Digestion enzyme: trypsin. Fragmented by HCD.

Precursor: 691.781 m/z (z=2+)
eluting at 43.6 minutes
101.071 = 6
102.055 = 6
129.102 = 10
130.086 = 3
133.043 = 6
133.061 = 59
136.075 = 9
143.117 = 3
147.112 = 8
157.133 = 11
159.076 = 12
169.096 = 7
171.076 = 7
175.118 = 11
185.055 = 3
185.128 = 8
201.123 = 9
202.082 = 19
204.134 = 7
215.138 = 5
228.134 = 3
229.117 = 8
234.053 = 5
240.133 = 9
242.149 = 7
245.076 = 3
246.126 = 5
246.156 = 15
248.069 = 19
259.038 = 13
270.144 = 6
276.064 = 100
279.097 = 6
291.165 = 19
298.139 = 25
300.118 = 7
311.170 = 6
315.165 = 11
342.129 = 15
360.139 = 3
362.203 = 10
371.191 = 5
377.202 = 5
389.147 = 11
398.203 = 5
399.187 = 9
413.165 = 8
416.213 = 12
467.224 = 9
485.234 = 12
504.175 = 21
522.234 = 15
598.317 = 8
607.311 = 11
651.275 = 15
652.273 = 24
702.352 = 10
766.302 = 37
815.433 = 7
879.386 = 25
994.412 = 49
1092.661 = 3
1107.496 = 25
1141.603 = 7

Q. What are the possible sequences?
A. DC[+57.0215]LDIDEC[+57.0215]ASGK
Confidence in the match: 99%
Close rivals: none

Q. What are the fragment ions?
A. y1 +K = 147.112, y2 +G = 204.134, y3 +S = 291.165, y4 +A = 362.203, y5 +C[+57.0215] = 522.234, y6 +E = 651.275, y7 +D = 766.302, y8 +I = 879.386, y9 +D = 994.412, y10 +L = 1107.496, b2 +DC[+57.0215] = 276.064, b3 +L = 389.147, b4 +D = 504.175, y1-H2O = 129.102, y1-NH3 = 130.086, a2 = 248.069, int AS = 159.076, int LD-CO = 201.123, int LD = 229.117, int DE = 245.076, immonium E = 102.055, immonium C(cam) = 133.043

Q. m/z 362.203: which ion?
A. mz=362.203; ion=y4; description=the last 4 residues (ASGK), charge 1+

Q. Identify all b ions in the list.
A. b2, b3 and b4.

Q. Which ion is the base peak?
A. The ion b2 gives the peak at m/z 276.064; it corresponds to the first 2 residues (DC), charge 1+.